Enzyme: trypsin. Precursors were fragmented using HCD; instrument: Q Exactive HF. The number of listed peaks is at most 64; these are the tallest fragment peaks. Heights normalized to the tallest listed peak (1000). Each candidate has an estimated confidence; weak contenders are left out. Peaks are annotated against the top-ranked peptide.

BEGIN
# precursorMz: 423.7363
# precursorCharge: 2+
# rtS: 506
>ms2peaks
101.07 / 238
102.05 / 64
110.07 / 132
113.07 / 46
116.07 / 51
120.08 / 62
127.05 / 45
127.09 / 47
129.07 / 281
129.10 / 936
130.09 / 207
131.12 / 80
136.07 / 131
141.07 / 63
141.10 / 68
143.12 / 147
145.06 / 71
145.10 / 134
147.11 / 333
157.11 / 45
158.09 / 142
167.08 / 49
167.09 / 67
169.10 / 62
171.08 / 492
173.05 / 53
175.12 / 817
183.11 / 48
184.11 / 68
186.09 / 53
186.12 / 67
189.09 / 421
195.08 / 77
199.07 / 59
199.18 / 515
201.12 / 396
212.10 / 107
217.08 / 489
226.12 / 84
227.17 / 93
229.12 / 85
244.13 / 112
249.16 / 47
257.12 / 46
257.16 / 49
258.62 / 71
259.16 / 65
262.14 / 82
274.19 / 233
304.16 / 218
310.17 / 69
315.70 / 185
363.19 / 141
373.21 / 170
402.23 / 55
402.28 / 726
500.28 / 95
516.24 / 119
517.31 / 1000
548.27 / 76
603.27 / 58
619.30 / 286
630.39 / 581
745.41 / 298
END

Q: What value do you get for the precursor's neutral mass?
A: A neutral mass of 845.458 Da follows from (m/z − 1.00728) × 2.

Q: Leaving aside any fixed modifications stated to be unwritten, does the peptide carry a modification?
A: None to report.

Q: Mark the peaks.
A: 175.12 y1 +R, 274.19 y2 +V, 402.28 y3 +K, 517.31 y4 +D, 259.16 y4(2+), 630.39 y5 +I, 315.70 y5(2+), 745.41 y6 +D, 373.21 y6(2+), 217.08 b2 +TD, 157.11 y1-18, 158.09 y1-17, 257.16 y2-17, 500.28 y4-17, 199.07 b2-18, 189.09 a2, 201.12 internal DI-28, 229.12 internal DI, 244.13 internal DK

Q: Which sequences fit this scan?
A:
1. TDIDKVR, 99%

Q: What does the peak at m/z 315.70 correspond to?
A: The m/z 315.70 peak is y5(2+), meaning the last 5 residues (IDKVR), charge 2+.

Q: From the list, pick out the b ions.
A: b2.

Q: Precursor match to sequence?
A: Using the theoretical m/z of 423.7376, one obtains an error of -3.1 ppm.